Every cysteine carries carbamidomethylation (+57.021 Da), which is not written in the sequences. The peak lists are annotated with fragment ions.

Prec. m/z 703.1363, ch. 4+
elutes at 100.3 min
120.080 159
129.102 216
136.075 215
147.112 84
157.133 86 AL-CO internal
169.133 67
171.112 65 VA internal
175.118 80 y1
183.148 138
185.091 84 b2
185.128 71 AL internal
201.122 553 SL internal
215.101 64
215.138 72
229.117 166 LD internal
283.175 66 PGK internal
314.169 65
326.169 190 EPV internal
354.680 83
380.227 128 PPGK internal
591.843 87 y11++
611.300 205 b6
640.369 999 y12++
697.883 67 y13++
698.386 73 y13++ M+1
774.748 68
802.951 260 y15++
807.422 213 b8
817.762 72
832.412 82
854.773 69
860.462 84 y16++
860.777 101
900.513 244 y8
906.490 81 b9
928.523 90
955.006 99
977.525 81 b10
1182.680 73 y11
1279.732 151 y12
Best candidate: PSLPSEPVVALDPIDPPGKPEVISVTR (prob. 0.90)
Formula: C127H209N31O40
Calculated mass: 2808.5273 Da
Share of listed intensity explained: 70%
Bonds covered: 12 of 26
Neutral mass: 2808.516 Da

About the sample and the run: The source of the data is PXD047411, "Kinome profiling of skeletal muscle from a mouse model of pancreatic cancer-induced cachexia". Source organism: Mus musculus. Conditions of this sample: strain: C57BL/6J; material: quadriceps muscle; extract: multiplexed kinase inhibitor bead enrichment. The enzyme used for digestion was trypsin. Instrument used: Q Exactive HF. Fragmentation used: HCD.